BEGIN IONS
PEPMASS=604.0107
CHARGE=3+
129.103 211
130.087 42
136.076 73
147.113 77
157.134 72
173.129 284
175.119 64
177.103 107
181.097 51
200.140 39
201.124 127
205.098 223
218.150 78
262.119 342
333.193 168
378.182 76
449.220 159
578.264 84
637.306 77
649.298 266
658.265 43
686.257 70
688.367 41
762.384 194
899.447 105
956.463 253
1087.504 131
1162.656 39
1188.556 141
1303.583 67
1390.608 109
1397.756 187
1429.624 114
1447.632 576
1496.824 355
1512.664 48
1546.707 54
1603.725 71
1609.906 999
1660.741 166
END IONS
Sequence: SILVTRPSPAGEQLVSR
Conf.: likely
Could also be: MKTSKFSDSQILAILK (long shot)
Precursor neutral mass: 1809.010 Da
Peak labels for the leading candidate:
mz,ion
173.129,a2
175.119,y1
201.124,b2
1397.756,y13
1496.824,y14
1609.906,y15

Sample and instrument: Material from Enterobacter cloacae was analysed. The sample: strain: ATCC 23355; material: cell lysate; extract: streptavidin enrichment of click-labelled proteins. The enzyme used for digestion was trypsin. The mass spectrometer was Q Exactive Plus. Fragments with a clear isotope pattern were recalculated as singly charged ions.